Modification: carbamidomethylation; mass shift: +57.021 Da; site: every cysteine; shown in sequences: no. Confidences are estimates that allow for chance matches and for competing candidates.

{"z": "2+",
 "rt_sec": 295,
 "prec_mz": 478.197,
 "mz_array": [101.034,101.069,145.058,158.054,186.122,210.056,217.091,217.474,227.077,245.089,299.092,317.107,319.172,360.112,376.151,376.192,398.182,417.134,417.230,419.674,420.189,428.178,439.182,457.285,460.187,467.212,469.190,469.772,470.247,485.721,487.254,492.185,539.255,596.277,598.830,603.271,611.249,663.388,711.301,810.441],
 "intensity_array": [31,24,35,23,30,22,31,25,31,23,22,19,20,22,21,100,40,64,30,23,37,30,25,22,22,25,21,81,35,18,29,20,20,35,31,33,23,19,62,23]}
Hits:
- [+43.0058]-GGSDGYGSGR	90%
Elemental formula: C36H54N14O17; Monoisotopic mass: 954.3791 Da; Backbone bonds with an ion: 7 of 9; From protein: Heterogeneous nuclear ribonucleoproteins A2/B1 (HNRNPA2B1, P22626); Position in protein: 229-238; Organism: Homo sapiens
Labelled peaks: b1 101.034, b2 158.054, a3 217.091, b3-H2O 227.077, b3 245.089, GSDG internal 317.107, y3 319.172, b4 360.112, y4 376.192, b5 417.134, y9-NH3 2+ 419.674, y9 2+ 428.178, prec-H2O 2+ 469.190, y5 539.255, y6 596.277, y7 711.301

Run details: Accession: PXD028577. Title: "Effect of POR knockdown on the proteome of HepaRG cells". The specimen is from Homo sapiens. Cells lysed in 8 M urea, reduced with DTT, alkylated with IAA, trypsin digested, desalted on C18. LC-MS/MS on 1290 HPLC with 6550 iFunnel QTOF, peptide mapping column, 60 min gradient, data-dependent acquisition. Sample details: strain: HepaRG; material: differentiated HepaRG cells. Digest: trypsin. Spectra from 6550 iFunnel Q-TOF LC/MS.